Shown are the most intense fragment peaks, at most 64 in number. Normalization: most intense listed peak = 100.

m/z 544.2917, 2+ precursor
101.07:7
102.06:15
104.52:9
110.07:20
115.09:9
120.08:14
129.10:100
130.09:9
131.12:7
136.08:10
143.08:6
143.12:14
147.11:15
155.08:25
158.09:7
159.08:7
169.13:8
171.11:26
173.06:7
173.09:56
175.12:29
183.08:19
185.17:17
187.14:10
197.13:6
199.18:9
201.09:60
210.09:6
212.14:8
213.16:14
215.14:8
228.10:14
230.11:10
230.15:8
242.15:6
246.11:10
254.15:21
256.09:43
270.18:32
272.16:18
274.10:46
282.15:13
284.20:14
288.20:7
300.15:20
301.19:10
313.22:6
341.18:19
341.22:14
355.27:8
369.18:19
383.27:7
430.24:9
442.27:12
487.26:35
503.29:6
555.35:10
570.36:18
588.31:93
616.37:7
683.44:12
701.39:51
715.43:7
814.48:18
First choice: DGTLITGPSAR (very high, 99%)
Modifications: none; Formula: C45H78N14O17; Theoretical neutral mass: 1086.5669 Da; Mass error: +1.8 ppm; Share of listed intensity explained: 34%; Bond coverage: 7 of 10; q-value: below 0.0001; Species: Bordetella bronchiseptica; Observed mass: 1086.569 Da; Order not shown by the fragments: D1-G2, P8-A10
Identified fragments:
- 588.31: y6
- 701.39: y7
- 274.10: b3
- 256.09: b3-H2O
- 487.26: y5
- 175.12: y1
- 254.15: internal GTL-H2O
- 369.18: b4-H2O
- 272.16: internal GTL
- 814.48: y8
- 246.11: a3
- 430.24: y4
- 173.06: b2
- 158.09: y1-NH3

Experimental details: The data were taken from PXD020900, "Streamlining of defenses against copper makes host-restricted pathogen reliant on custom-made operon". The sample analysed here came from Bordetella bronchiseptica. French press lysis; ultracentrifugation into soluble and insoluble fractions; short SDS-PAGE stacking, one gel slice per sample, in-gel trypsin digestion; nanoLC C18 500 mm, 170 min gradient; Q Exactive HCD top-15 DDA. Conditions of this sample: material: cells; medium: Stainer-Scholte medium. Protease used: trypsin. MS/MS acquired on Q Exactive.